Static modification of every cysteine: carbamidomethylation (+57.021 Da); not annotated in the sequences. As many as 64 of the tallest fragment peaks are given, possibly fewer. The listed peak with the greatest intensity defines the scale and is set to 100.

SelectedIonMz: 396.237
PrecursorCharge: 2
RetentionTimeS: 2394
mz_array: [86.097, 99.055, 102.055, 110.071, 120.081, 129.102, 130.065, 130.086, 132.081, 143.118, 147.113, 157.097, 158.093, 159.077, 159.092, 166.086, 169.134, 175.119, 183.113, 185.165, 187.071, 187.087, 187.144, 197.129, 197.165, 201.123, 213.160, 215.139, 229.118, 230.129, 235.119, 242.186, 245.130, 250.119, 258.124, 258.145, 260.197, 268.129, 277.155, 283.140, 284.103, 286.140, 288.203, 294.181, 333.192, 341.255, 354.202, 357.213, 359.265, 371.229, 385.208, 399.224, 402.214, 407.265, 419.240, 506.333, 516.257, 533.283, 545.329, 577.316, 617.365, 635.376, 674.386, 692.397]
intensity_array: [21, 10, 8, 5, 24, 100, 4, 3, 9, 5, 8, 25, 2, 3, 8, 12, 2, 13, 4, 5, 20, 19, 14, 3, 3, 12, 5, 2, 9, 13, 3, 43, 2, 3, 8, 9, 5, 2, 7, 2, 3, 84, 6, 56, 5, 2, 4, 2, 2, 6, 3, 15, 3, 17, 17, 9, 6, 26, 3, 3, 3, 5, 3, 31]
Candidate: VGEVLKF
Certainty: 99%
Molecular formula: C38H62N8O10
Calculated mass: 790.4589 Da
Share of listed intensity explained: 70%
Bond coverage: 6 of 6
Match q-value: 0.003
From protein: Complement factor H (CFH, P08603)
Organism: Homo sapiens
Observed mass: 790.459 Da
Order not fixed by the main ion series: none
Fragment matches: 86.10 = imm(L/I), 102.06 = imm(E), 120.08 = imm(F), 129.10 = a2+, 157.10 = b2+, 159.08 = int(GE-CO), 166.09 = y1+, 185.17 = int(VL-CO), 187.07 = int(GE), 201.12 = int(EV-CO), 213.16 = int(VL), 229.12 = int(EV), 242.19 = int(LK), 258.15 = a3+, 268.13 = b3-H2O+, 277.16 = y2-NH3+, 286.14 = b3+, 294.18 = y2+, 341.26 = int(VLK), 357.21 = a4+, 385.21 = b4+, 399.22 = int(GEVL), 407.27 = y3+, 506.33 = y4+, 617.37 = y5-H2O+, 635.38 = y5+, 674.39 = y6-H2O+, 692.40 = y6+

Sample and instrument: The material is from Homo sapiens. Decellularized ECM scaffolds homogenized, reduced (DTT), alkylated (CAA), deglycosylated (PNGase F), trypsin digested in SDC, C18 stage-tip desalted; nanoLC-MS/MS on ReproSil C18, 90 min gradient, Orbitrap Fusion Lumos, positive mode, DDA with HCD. Enzyme: trypsin. MS/MS on Orbitrap Fusion Lumos, fragmentation by HCD.